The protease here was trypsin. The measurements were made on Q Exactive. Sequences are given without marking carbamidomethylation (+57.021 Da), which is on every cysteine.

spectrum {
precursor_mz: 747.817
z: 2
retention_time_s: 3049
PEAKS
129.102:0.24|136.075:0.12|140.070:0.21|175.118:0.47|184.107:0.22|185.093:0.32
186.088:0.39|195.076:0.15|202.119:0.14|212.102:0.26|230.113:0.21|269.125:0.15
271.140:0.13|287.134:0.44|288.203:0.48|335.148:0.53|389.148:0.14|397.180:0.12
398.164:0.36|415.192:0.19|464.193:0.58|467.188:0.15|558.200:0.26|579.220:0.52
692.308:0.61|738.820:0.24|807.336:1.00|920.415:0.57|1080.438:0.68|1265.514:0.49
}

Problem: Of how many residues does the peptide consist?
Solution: Number of residues: 12.

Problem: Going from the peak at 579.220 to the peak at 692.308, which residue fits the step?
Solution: The gap equals 113.088 and corresponds to leucine or isoleucine (L/I), which has a residue mass of 113.084.

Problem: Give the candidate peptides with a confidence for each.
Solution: QTGQCLDIDECR (0.99)

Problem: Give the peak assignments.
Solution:
- 175.12: y1
- 186.09: GQ internal
- 202.12: a2
- 212.10: b2-H2O
- 230.11: b2
- 269.13: b3-H2O
- 287.13: b3
- 335.15: y2
- 389.15: CLD internal
- 397.18: b4-H2O
- 398.16: b4-NH3
- 415.19: b4
- 464.19: y3
- 558.20: b5-NH3
- 579.22: y4
- 692.31: y5
- 738.82: prec-H2O++
- 807.34: y6
- 920.42: y7
- 1080.44: y8
- 1265.51: y10

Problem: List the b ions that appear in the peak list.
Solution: b2, b3 and b4.

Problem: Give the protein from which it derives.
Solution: Fibulin-5 (Fbln5, Q9WVH8), residues 36 to 47.

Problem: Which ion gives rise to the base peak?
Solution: That peak, m/z 807.336, is y6: the last 6 residues (DIDECR), charge 1+.